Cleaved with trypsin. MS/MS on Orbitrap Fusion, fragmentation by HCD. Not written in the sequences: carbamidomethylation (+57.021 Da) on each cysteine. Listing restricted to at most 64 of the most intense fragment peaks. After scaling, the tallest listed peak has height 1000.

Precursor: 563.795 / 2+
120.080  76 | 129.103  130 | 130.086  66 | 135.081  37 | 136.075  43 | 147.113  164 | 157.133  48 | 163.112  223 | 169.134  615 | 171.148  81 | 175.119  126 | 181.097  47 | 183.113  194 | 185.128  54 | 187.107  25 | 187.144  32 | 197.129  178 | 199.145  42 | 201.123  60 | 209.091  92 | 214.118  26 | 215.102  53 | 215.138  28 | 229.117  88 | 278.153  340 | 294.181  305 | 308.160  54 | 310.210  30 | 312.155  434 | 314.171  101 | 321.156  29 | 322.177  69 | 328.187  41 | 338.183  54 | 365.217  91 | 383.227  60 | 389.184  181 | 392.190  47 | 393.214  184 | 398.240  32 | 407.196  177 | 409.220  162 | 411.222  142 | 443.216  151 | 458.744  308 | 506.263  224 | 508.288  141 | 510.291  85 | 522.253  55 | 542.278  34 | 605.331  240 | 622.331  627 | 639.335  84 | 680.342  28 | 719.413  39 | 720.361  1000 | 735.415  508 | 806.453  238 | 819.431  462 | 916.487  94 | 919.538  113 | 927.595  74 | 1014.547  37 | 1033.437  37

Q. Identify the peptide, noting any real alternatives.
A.
  [-17.0265]-QVPVDVVEMK | 99%

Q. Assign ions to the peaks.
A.
129.103  y1-H2O
130.086  y1-NH3
147.113  y1
183.113  a2
278.153  y2
308.160  b3
312.155  internal PVD
314.171  internal VDV
328.187  internal VVE
389.184  y3-H2O
407.196  y3
411.222  internal VPVD
443.216  internal DVVE
458.744  y8++
506.263  y4
510.291  internal PVDVV
522.253  b5
605.331  y5
639.335  internal PVDVVE
720.361  y6
819.431  y7
916.487  y8

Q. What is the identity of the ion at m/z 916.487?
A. Peak m/z 916.487 -> y8: the last 8 residues (PVDVVEMK), charge 1+.

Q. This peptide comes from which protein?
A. Eukaryotic translation initiation factor 3 subunit B (EIF3B, P55884), residues 553 to 562.

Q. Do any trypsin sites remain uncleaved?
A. It has none.